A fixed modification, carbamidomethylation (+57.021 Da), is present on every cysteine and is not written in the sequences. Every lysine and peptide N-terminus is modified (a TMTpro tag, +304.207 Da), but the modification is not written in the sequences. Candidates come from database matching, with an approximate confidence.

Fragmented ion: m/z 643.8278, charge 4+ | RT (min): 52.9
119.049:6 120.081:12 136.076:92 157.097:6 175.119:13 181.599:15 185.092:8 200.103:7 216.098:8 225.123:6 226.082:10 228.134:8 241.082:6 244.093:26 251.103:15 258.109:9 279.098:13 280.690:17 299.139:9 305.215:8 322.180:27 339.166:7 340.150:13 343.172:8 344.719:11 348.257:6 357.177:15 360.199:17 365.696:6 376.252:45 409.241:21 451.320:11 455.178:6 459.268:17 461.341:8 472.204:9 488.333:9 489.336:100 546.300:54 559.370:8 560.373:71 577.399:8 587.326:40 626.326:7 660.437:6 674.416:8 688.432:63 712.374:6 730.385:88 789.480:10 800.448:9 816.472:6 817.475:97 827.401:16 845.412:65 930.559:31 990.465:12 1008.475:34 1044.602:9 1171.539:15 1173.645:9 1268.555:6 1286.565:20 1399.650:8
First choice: AIAQELNELDYYDSPSVNAR
Reliability: 0.99
PTMs: only the fixed ones | Elemental formula: C106[13C]7H175N27[15N]2O39 | Calculated mass: 2571.2778 Da | Precursor error: +1.7 ppm | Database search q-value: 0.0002 | Taxon: Mus musculus | Observed mass: 2571.282 Da
Assigned peaks: {"136.076": "imm Y", "157.097": "int SP-CO", "175.119": "y1", "185.092": "int SP", "200.103": "int AQ", "216.098": "int NE-CO", "226.082": "int NE-H2O", "228.134": "int LN", "244.093": "int NE", "251.103": "int DY-CO", "258.109": "int QE", "279.098": "int DY", "305.215": "intact tag", "322.180": "y6++", "339.166": "int ELN-H2O", "343.172": "y3-NH3", "348.257": "a1", "357.177": "int ELN", "360.199": "y3", "365.696": "y7++", "376.252": "b1", "459.268": "y4", "461.341": "a2", "472.204": "int NELD", "489.336": "b2", "546.300": "y5", "560.373": "b3", "626.326": "y6-NH3", "660.437": "a4", "688.432": "b4", "712.374": "y7-H2O", "730.385": "y7", "789.480": "a5", "800.448": "b5-NH3", "817.475": "b5", "827.401": "y8-H2O", "845.412": "y8", "930.559": "b6", "990.465": "y9-H2O", "1008.475": "y9", "1044.602": "b7", "1171.539": "y10", "1173.645": "b8", "1268.555": "y11-H2O", "1286.565": "y11", "1399.650": "y12"}

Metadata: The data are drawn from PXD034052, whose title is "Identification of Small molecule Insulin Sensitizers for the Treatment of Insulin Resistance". Material from Mus musculus was analysed. Recorded for this sample: multiplex: pooled TMTpro-16plex channels of mixed experimental conditions. The digesting enzyme was trypsin. Acquired on Orbitrap Eclipse with HCD.